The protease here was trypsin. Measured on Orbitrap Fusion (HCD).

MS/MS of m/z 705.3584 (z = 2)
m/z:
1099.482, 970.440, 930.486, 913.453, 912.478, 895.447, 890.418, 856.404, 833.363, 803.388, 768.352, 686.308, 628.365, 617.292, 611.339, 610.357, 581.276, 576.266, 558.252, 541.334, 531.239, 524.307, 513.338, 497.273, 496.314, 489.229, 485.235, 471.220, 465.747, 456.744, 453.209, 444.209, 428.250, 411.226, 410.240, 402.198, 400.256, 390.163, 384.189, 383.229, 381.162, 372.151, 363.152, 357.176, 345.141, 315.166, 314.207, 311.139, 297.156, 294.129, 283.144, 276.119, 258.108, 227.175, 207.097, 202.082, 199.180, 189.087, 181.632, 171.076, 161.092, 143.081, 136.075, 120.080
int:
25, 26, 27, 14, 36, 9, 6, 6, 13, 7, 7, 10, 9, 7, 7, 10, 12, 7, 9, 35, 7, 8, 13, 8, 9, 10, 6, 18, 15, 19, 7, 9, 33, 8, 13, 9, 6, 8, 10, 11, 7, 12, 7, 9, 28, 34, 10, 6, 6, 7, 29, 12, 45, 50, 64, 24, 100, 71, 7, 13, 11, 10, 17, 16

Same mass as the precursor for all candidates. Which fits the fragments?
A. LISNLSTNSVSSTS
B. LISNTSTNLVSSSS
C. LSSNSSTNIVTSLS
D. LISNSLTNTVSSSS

LISNLSTNSVSSTS, candidate A.

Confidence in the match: high, 99%
Marked peaks:
y2 207.097
y3 294.129
y4 381.162
b2 227.175
b3 314.207
b4 428.250
b5 541.334
b6 628.365
b9 930.486
y2-H2O 189.087
y3-H2O 276.119
y4-H2O 363.152
b4-H2O 410.240
b4-NH3 411.226
b5-NH3 524.307
b6-H2O 610.357
b6-NH3 611.339
b9-H2O 912.478
a2 199.180
a4 400.256
a5 513.338
int SN 202.082
int ISN-H2O 297.156
int ISN 315.166
int STNS 390.163
int SNLS 402.198